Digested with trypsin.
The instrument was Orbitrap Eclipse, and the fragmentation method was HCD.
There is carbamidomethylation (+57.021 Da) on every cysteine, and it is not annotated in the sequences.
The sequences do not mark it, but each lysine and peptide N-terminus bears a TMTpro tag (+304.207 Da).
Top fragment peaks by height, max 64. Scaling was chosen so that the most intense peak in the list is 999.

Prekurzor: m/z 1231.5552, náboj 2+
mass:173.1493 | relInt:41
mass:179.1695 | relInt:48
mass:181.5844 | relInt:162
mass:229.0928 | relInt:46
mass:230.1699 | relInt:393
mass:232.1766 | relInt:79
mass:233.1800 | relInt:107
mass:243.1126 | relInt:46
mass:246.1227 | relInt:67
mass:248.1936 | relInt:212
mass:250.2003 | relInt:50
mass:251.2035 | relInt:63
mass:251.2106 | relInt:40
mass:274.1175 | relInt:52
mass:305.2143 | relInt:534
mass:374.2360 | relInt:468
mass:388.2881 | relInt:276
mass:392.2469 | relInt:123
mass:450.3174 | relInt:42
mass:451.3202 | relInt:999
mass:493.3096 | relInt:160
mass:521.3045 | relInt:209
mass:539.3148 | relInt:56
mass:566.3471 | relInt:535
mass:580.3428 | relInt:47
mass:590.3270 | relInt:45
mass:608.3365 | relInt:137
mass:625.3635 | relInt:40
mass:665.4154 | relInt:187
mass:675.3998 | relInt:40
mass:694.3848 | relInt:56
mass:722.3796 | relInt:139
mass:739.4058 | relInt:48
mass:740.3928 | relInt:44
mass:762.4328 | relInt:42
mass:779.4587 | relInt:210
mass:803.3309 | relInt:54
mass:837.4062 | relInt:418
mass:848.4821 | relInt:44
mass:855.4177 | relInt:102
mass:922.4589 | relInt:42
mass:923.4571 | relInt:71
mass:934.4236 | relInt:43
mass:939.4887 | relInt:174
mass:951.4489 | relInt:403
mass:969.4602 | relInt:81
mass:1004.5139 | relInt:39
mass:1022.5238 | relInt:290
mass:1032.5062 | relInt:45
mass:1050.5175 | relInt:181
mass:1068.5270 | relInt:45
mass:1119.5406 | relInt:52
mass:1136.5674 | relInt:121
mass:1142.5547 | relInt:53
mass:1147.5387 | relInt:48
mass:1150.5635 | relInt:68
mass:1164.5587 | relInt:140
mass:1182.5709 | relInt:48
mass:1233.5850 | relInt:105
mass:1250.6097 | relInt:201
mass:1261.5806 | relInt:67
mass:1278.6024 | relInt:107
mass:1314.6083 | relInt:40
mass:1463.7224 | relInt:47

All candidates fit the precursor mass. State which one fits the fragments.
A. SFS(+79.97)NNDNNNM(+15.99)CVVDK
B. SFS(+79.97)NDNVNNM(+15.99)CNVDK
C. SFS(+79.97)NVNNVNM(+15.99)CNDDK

Candidate B: SFS(+79.97)NDNVNNM(+15.99)CNVDK. The b and y ion matches total 5 for A, 8 for B and 4 for C.

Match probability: 90%
Other possibilities: S(+79.97)FSNDNVNNM(+15.99)CNVDK, probability 10%
Fragment matches (top candidate): [(451.3202, "y1"), (566.3471, "y2"), (305.2143, "tag ion"), (837.4062, "b5-H3PO4"), (951.4489, "b6-H3PO4"), (1022.5238, "y6-CH4SO"), (779.4587, "y4"), (521.3045, "b2-H2O"), (1250.6097, "y8-CH4SO"), (665.4154, "y3"), (1050.5175, "b7-H3PO4"), (939.4887, "y5"), (1164.5587, "b8-H3PO4"), (722.3796, "b4-H3PO4"), (608.3365, "b3-H3PO4"), (392.2469, "b1"), (1136.5674, "y7-CH4SO"), (1278.6024, "b9-H3PO4"), (539.3148, "b2"), (803.3309, "b4-NH3"), (1182.5709, "parent-H3PO4++"), (1463.7224, "y10-CH4SO"), (229.0928, "internal NN"), (762.4328, "y4-NH3"), (922.4589, "y5-NH3"), (1314.6083, "y8")]